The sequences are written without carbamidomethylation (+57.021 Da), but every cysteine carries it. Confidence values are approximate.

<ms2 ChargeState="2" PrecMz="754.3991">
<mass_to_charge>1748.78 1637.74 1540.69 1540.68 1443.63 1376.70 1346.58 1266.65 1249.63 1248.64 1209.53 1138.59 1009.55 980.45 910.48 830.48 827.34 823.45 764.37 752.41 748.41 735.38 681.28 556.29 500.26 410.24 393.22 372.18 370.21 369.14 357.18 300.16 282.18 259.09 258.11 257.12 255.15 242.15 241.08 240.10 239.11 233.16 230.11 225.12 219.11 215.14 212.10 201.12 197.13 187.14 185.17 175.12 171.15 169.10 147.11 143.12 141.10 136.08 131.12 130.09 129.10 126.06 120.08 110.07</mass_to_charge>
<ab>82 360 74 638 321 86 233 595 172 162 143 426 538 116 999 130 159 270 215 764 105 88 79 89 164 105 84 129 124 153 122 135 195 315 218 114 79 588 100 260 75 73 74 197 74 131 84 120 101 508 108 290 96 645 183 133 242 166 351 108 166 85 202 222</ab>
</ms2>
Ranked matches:
- IQQEVSAPVYFAR - confident
Modifications: none; Theoretical neutral mass: 1506.7831 Da; Precursor error: +0.4 ppm; Backbone bonds with an ion: 9 of 12
Peaks accounted for: 120.08 F immonium | 136.08 Y immonium | 141.10 int(AP-CO) | 169.10 int(AP) | 175.12 y(1) | 197.13 int(PV) | 219.11 int(FA) | 225.12 b(2)-NH3 | 230.11 int(QE-CO) | 240.10 int(QE-H2O) | 242.15 b(2) | 257.12 int(QQ) | 258.11 int(QE) | 357.18 int(QEV) | 370.21 b(3) | 393.22 y(3) | 556.29 y(4) | 735.38 y(6)-NH3 | 752.41 y(6) | 823.45 y(7) | 910.48 y(8) | 1009.55 y(9) | 1138.59 y(10) | 1248.64 y(11)-H2O | 1249.63 y(11)-NH3 | 1266.65 y(11) | 1376.70 y(12)-H2O

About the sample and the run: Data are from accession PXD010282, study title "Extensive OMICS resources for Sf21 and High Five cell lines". Species in the dataset: Spodoptera frugiperda and Trichoplusia ni. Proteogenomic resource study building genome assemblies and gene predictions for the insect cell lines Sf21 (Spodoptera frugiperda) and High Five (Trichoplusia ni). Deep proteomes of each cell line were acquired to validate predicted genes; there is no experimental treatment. Sample conditions: strain: Sf21; material: cells; extract: tryptic peptides, high pH reversed-phase prefractionated; method: MaxQuant Andromeda peak list, HCD FTMS. Proteins were digested with trypsin. Fragments with a clear isotope pattern were recalculated as singly charged ions.